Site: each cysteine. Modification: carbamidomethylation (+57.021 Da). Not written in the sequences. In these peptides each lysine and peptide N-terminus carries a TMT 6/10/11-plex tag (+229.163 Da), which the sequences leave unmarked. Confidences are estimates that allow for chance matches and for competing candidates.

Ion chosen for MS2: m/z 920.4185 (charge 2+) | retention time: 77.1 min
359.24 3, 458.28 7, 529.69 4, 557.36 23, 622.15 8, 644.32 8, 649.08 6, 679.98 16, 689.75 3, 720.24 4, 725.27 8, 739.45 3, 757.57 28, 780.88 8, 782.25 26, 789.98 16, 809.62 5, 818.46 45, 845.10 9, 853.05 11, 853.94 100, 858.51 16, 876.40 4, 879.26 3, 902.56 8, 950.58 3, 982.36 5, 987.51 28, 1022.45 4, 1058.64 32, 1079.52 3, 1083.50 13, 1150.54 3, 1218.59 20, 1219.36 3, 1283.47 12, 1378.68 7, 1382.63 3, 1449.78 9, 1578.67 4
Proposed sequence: EVVSLTEACCAEGAD
Match confidence: firm
Alternatives: none close
Mods: only the fixed ones; Chemical formula: C71[13C]4H123N18[15N]O30S2; Calculated monoisotopic mass: 1838.8229 Da; Precursor mass error: -0.3 ppm; Share of listed intensity explained: 49%; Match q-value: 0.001; Observed mass: 1838.822 Da; Termini: one end was not made by the enzyme; Order not fixed by the main ion series: G13-D15
Peak identities: 622.15 [y6], 782.25 [y7], 982.36 [y9], 1083.50 [y10], 1283.47 [y12], 1382.63 [y13], 359.24 [b1], 458.28 [b2], 557.36 [b3], 644.32 [b4], 757.57 [b5], 858.51 [b6], 987.51 [b7], 1058.64 [b8], 1218.59 [b9], 1378.68 [b10], 1449.78 [b11], 1578.67 [b12], 739.45 [b5-H2O]

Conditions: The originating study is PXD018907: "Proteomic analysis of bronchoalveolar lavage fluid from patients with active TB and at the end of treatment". Organism of origin: Homo sapiens. BALF supernatant filtered, concentrated, albumin/IgG depleted, acetone precipitated, FASP trypsin digestion, TMT 10-plex labelling, pooled, C18 StageTip high-pH fractionation (10 fractions); nanoLC C18, Orbitrap Fusion Lumos, positive DDA SPS-MS3. Sample conditions: material: bronchoalveolar lavage fluid supernatant; mixed groups: active TB pretreatment and end of treatment in one TMT set; extract: albumin and IgG depleted, C18 StageTip fractionated peptides; fraction: fraction 1. Digestion enzyme: trypsin. Instrument: Orbitrap Fusion Lumos, CID. Fragment masses are of low resolution, good to about 0.5 m/z.